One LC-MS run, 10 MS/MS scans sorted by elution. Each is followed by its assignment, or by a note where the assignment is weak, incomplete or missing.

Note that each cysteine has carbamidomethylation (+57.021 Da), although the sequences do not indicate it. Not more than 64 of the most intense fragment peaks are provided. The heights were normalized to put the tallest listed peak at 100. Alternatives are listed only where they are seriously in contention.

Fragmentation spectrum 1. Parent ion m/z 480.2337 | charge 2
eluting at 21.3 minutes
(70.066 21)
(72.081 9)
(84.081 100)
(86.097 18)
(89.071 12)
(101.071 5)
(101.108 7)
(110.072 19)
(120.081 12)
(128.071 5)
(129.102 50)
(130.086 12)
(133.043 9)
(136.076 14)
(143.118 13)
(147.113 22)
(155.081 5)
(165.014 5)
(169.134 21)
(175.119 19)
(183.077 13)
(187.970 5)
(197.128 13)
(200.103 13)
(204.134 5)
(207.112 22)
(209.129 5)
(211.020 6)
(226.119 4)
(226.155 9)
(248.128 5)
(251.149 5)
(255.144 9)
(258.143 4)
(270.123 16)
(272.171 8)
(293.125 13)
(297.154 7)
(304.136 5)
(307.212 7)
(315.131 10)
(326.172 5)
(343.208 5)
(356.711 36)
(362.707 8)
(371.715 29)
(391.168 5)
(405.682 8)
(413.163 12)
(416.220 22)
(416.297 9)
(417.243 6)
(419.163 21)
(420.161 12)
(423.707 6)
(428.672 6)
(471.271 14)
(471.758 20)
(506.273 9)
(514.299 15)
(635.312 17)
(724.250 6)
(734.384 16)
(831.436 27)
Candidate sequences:
#1 AQDMPAQAK: highly likely, 90%
Fragment matches:
* 70.066 = immonium P
* 84.081 = immonium K-NH3
* 101.071 = immonium Q
* 101.108 = immonium K
* 129.102 = y1-H2O
* 130.086 = y1-NH3
* 147.113 = y1
* 183.077 = b2-NH3
* 200.103 = b2
* 209.129 = y4++
* 315.131 = b3
* 417.243 = y4
* 514.299 = y5
Further peaks fit a co-eluting peptide: KPVEYAPR, 2+, precursor 480.27. Ions: y1 175.119, b2 226.155, y2 272.171, y3 343.208, y4 506.273, y5 635.312, y6 734.384, y7 831.436

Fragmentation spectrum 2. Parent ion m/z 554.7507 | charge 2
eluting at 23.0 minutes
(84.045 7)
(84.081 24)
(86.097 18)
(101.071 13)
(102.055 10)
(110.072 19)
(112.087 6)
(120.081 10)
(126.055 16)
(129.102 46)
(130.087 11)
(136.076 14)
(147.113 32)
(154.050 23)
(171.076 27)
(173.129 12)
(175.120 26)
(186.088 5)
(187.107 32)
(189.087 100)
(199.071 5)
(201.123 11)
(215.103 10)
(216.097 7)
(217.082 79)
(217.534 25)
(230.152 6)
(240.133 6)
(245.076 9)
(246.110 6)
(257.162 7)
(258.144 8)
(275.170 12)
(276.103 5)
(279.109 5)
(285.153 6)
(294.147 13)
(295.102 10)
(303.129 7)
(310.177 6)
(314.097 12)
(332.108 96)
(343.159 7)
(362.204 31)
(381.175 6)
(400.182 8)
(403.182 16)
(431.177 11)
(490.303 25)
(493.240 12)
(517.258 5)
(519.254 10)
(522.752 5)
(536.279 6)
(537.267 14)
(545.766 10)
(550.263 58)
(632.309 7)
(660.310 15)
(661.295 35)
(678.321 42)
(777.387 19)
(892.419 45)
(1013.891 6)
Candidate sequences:
#1 SEDVQGMSQK: almost certain, 99%
Fragment matches:
* 84.045 = immonium E-H2O
* 84.081 = immonium K-NH3
* 101.071 = immonium Q
* 102.055 = immonium E
* 129.102 = y1-H2O
* 130.087 = y1-NH3
* 147.113 = y1
* 186.088 = internal-QG
* 187.107 = internal-DV-CO
* 189.087 = a2
* 199.071 = b2-H2O
* 215.103 = internal-DV
* 216.097 = internal-SQ
* 217.082 = b2
* 245.076 = internal-ED
* 257.162 = y2-H2O
* 258.144 = y2-NH3
* 275.170 = y2
* 285.153 = internal-VQG
* 314.097 = b3-H2O
* 332.108 = b3
* 343.159 = internal-DVQ
* 362.204 = y3
* 400.182 = internal-DVQG
* 403.182 = a4
* 431.177 = b4
* 493.240 = y4
* 550.263 = y5
* 660.310 = y6-H2O
* 661.295 = y6-NH3
* 678.321 = y6
* 777.387 = y7
* 892.419 = y8

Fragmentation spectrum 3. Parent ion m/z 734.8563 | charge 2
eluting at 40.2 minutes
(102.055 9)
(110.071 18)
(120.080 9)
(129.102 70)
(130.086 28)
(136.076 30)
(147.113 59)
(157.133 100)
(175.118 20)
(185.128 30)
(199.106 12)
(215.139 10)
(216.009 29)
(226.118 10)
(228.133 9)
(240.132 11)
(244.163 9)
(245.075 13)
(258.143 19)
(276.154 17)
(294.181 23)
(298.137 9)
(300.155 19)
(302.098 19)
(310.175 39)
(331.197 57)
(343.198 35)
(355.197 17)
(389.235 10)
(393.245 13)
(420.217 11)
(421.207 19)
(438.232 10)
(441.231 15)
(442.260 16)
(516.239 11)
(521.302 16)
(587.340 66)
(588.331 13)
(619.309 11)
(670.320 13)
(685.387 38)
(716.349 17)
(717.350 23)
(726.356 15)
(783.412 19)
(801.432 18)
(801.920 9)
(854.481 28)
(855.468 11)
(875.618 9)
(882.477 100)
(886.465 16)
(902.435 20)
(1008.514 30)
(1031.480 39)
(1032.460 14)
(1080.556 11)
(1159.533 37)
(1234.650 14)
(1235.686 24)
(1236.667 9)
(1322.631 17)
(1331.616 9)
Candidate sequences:
#1 SREVFDPAEQYK: highly likely, 90%
Fragment matches:
* 102.055 = immonium E
* 120.080 = immonium F
* 129.102 = y1-H2O
* 130.086 = y1-NH3
* 136.076 = immonium Y
* 147.113 = y1
* 298.137 = internal-PAE
* 310.175 = y2
* 421.207 = y3-NH3
* 438.232 = y3
* 516.239 = b9++
* 619.309 = b5
* 717.350 = y6-H2O
* 902.435 = b8
* 1031.480 = b9
* 1159.533 = b10
Further peaks fit a co-eluting peptide: AIDEGLTAGHPQGPAVPEKPSK, 3+, precursor 733.72. Ions: b2 185.128, b3 300.155, y3 331.197, y5 588.331, y6 685.387

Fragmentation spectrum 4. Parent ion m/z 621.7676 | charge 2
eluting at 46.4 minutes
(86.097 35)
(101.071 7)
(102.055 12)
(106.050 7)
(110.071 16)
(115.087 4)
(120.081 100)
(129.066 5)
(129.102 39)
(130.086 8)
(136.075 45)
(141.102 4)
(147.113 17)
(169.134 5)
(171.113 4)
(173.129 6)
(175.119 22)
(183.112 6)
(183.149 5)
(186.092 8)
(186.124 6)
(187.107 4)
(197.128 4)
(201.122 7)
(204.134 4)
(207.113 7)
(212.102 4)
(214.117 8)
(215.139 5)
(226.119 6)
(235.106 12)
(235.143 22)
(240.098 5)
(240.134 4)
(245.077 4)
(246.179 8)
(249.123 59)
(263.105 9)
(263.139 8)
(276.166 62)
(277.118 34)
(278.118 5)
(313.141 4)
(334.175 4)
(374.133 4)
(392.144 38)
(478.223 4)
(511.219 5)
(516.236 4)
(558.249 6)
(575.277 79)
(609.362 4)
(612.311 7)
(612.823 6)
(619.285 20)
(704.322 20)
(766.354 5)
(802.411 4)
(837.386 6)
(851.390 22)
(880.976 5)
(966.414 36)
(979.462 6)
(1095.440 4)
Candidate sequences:
#1 FEDFEPSDTR: almost certain, 99%
Fragment matches:
* 102.055 = immonium E
* 120.081 = immonium F
* 175.119 = y1
* 245.077 = internal-ED
* 249.123 = a2
* 276.166 = y2
* 277.118 = b2
* 374.133 = b3-H2O
* 392.144 = b3
* 478.223 = y4
* 558.249 = y5-NH3
* 575.277 = y5
* 704.322 = y6
* 851.390 = y7
* 966.414 = y8

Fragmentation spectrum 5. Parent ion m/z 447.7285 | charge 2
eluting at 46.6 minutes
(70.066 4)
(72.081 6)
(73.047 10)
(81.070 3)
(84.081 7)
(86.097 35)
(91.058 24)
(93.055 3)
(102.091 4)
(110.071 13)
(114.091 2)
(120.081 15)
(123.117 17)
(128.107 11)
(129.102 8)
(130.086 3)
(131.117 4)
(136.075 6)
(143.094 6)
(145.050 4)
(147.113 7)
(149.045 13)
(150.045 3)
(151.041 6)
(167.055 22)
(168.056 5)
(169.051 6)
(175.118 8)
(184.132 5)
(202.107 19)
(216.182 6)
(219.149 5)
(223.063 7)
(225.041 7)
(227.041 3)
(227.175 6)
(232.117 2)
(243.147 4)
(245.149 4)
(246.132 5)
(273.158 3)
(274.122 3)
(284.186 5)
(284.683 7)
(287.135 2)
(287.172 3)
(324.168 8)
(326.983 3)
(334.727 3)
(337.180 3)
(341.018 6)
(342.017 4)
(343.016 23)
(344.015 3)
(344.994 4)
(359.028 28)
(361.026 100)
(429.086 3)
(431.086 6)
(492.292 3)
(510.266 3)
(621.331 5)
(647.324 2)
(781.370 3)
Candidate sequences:
#1 ICEFLGR: about even, 60%
Fragment matches:
* 86.097 = immonium L/I
* 120.081 = immonium F
* 175.118 = y1
* 274.122 = b2
* 492.292 = y4
* 621.331 = y5
* 781.370 = y6

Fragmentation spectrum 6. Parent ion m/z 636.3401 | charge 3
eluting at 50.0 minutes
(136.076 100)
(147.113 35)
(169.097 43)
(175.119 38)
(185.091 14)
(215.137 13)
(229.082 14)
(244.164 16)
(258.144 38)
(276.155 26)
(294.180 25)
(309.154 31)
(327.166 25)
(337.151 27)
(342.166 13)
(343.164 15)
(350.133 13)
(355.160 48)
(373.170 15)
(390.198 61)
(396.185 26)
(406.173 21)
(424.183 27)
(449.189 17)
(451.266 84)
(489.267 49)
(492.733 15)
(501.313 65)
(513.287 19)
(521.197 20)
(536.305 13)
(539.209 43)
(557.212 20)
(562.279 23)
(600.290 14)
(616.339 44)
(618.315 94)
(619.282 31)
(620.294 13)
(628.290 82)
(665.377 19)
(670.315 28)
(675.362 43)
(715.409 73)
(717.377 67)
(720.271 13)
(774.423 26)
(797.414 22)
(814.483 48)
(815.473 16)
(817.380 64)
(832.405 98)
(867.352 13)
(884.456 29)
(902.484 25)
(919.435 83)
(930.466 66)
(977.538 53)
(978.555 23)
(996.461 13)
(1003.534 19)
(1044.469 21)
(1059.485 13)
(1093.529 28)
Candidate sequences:
#1 KANPGSDFIYVVDTRPK: almost certain, 99%
Fragment matches:
* 136.076 = immonium Y
* 147.113 = y1
* 244.164 = y2
* 350.133 = internal-SDF
* 501.313 = y4
* 616.339 = y5
* 670.315 = b7
* 715.409 = y6
* 797.414 = y14++
* 814.483 = y7
* 817.380 = b8
* 930.466 = b9
* 977.538 = y8
* 1093.529 = b10

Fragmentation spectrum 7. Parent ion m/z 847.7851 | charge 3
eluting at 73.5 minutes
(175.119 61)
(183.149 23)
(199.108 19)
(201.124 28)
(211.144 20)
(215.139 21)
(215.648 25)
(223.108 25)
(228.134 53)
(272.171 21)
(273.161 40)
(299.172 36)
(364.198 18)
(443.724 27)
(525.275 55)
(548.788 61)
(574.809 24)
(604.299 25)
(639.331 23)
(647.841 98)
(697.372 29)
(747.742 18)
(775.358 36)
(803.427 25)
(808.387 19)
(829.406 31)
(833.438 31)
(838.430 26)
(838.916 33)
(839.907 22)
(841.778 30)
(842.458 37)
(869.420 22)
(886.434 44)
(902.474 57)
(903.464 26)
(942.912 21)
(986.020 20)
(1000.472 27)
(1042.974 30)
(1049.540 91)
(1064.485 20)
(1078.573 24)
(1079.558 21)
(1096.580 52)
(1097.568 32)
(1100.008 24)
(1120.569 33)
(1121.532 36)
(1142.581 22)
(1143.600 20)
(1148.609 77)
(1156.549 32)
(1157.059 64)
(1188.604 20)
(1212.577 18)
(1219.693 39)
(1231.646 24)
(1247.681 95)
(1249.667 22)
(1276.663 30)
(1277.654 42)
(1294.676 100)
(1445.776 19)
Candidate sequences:
#1 VSDRLPAYFVVPTPLPEDDVRR: highly likely, 90%
Fragment matches:
* 175.119 = y1
* 183.149 = internal-LP-CO
* 199.108 = internal-PT
* 211.144 = internal-LP
* 215.648 = y3++
* 273.161 = y4++
* 443.724 = y7++
* 525.275 = b9++
* 548.788 = y9++
* 574.809 = b10++
* 639.331 = y11-NH3++
* 647.841 = y11++
* 697.372 = y12++
* 841.778 = parent-H2O+++
* 869.420 = y7-NH3
* 886.434 = y7
* 902.474 = b8
* 986.020 = y17++
* 1049.540 = b9
* 1078.573 = y9-H2O
* 1079.558 = y9-NH3
* 1096.580 = y9
* 1148.609 = b10
* 1247.681 = b11
* 1276.663 = y11-H2O
* 1277.654 = y11-NH3
* 1294.676 = y11
* 1445.776 = b13

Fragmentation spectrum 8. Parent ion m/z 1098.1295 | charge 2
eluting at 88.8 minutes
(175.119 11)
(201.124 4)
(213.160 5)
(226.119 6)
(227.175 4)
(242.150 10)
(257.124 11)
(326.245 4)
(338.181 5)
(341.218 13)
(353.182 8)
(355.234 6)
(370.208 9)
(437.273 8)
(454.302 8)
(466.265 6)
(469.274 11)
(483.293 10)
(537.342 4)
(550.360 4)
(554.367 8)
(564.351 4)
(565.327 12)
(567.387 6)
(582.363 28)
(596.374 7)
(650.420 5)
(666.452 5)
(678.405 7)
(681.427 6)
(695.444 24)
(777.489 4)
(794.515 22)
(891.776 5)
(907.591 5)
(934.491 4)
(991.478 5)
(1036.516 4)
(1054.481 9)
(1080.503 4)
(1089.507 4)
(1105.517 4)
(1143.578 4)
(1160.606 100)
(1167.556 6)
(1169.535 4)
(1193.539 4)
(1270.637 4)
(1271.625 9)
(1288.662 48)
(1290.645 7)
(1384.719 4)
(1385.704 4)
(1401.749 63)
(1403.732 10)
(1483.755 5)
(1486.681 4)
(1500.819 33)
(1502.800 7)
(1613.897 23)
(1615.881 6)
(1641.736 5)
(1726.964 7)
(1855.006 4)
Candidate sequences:
#1 VLQQLLVLQPEQQLNIYR: almost certain, 99%
Fragment matches:
* 175.119 = y1
* 213.160 = b2
* 226.119 = internal-QP
* 227.175 = internal-LL
* 242.150 = internal-LQ
* 257.124 = internal-QQ
* 326.245 = internal-LLV
* 338.181 = y2
* 341.218 = b3
* 355.234 = internal-QLL
* 370.208 = internal-LQQ
* 454.302 = internal-QLLV
* 469.274 = b4
* 483.293 = internal-LQQL
* 554.367 = a5
* 564.351 = b5-H2O
* 565.327 = b5-NH3
* 582.363 = b5
* 695.444 = b6
* 777.489 = b7-NH3
* 794.515 = b7
* 907.591 = b8
* 1143.578 = y9-NH3
* 1160.606 = y9
* 1271.625 = y10-NH3
* 1288.662 = y10
* 1384.719 = y11-NH3
* 1401.749 = y11
* 1500.819 = y12
* 1613.897 = y13
* 1726.964 = y14

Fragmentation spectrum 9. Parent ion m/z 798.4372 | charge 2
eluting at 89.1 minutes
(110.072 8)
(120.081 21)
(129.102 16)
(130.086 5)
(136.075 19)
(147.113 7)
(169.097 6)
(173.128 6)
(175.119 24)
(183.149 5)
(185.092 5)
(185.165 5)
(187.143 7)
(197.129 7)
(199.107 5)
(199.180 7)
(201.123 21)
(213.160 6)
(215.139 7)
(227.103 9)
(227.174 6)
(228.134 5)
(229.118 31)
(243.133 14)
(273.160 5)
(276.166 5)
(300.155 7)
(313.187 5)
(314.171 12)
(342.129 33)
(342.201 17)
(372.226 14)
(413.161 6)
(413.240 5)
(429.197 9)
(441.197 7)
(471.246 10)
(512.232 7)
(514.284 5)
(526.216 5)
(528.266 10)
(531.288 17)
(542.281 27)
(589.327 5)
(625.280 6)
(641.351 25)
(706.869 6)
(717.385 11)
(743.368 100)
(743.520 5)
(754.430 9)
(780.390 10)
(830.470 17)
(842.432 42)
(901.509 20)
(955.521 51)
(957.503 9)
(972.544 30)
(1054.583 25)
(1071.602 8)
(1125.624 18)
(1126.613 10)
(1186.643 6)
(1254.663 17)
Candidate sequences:
#1 DLIEAVLVPDQVER: almost certain, 99%
Fragment matches:
* 175.119 = y1
* 185.165 = internal-VL-CO
* 197.129 = internal-VP
* 199.180 = internal-LI-CO
* 201.123 = a2
* 213.160 = internal-VL
* 215.139 = internal-IE-CO
* 227.174 = internal-LI
* 228.134 = internal-QV
* 229.118 = b2
* 243.133 = internal-IE
* 300.155 = internal-EAV
* 314.171 = internal-IEA
* 342.201 = b3
* 413.240 = internal-IEAV
* 471.246 = b4
* 514.284 = a5
* 531.288 = y4
* 542.281 = b5
* 641.351 = b6
* 743.368 = y6
* 754.430 = b7
* 842.432 = y7
* 955.521 = y8
* 1054.583 = y9
* 1125.624 = y10
* 1254.663 = y11

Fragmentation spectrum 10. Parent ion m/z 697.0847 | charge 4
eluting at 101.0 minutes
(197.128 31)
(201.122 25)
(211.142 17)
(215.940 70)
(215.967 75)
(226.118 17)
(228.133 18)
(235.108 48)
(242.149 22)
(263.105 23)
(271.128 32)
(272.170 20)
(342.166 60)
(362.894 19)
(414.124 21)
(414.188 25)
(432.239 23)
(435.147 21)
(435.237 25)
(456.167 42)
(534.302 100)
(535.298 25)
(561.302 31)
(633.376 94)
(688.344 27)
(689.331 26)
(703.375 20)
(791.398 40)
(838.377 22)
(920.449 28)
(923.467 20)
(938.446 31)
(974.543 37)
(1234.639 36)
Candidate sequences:
#1 DFGDLSFTNVPQDDPYNNLVVYPR: highly likely, 90%
Fragment matches:
* 235.108 = a2
* 263.105 = b2
* 272.170 = y2
* 435.147 = b4
* 435.237 = y3
* 534.302 = y4
* 633.376 = y5
* 974.543 = y8
* 1234.639 = y10

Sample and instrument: Species sampled: Mus musculus. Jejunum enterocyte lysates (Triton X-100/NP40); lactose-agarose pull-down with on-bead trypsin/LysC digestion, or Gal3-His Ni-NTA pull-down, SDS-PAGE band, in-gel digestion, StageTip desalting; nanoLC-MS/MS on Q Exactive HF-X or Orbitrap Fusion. Experimental condition: strain: C57BL/6; material: jejunum enterocytes. Proteins were digested with trypsin. Ion dissociation was performed by HCD.